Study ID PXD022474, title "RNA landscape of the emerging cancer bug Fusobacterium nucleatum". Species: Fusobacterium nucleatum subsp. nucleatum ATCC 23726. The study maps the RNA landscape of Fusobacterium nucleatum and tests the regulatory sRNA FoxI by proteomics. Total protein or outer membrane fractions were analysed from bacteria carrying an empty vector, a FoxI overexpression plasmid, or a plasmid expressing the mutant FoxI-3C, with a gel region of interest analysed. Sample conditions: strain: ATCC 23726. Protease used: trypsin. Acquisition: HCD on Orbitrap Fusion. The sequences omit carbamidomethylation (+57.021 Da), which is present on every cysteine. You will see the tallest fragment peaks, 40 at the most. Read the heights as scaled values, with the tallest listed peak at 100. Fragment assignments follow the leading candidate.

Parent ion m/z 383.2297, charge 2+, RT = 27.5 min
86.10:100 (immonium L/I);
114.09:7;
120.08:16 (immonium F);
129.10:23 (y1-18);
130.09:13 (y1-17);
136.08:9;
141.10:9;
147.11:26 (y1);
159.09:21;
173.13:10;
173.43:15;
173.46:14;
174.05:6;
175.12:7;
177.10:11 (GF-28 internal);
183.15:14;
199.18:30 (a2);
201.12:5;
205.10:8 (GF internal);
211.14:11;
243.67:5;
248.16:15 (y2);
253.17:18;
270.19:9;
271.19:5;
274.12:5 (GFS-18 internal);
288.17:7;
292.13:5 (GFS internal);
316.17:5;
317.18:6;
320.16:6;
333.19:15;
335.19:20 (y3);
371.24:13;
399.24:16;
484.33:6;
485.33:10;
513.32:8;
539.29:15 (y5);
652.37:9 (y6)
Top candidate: ILGFSTK [99%]
Formula: C36H60N8O10
Calculated monoisotopic mass: 764.4432 Da
Matched intensity: 54%
Bonds covered: 5 of 6
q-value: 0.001
Organism: Fusobacterium nucleatum
Observed mass: 764.445 Da
Order taken from the database: G3-F4